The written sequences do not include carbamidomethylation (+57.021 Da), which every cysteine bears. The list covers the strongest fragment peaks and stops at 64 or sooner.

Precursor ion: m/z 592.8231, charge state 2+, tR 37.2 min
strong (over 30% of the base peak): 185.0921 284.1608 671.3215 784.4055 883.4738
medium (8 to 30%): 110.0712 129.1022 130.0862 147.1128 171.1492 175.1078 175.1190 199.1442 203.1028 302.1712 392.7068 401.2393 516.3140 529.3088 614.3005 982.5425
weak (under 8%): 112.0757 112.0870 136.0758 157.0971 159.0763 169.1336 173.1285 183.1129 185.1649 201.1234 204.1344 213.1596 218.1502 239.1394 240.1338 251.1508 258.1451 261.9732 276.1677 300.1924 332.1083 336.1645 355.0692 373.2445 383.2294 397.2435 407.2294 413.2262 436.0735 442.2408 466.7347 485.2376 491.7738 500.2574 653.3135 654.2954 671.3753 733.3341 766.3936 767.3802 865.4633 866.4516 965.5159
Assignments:
110.0712: immonium H
112.0870: immonium R-NH3
171.1492: int VV-CO
173.1285: int TV-CO
175.1078: a(2)
175.1190: y(1)
183.1129: int TV-H2O
185.0921: b(2)-H2O
185.1649: int VI-CO
199.1442: int VV
201.1234: int TV
203.1028: b(2)
213.1596: int VI
276.1677: y(2)
284.1608: b(3)-H2O
300.1924: int TVV
302.1712: b(3)
336.1645: y(6)²⁺
373.2445: a(4)
383.2294: b(4)-H2O
392.7068: y(7)²⁺
401.2393: b(4)
413.2262: y(3)
442.2408: y(8)²⁺
491.7738: y(9)²⁺
500.2574: y(4)
614.3005: y(5)
653.3135: y(6)-H2O
654.2954: y(6)-NH3
671.3215: y(6)
766.3936: y(7)-H2O
767.3802: y(7)-NH3
784.4055: y(7)
865.4633: y(8)-H2O
866.4516: y(8)-NH3
883.4738: y(8)
965.5159: y(9)-NH3
982.5425: y(9)
Best hit: TTVVIGNSHTR
ID confidence: 99%
Modifications: none
Theoretical neutral mass: 1183.6309 Da
Matched intensity: 84%
Backbone bonds with an ion: 9 of 10
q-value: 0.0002
Neutral mass: 1183.632 Da
Order not fixed by the main ion series: none

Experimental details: The peptides result from digestion with trypsin. The instrument in this experiment was Orbitrap Exploris 480; ions were fragmented by HCD.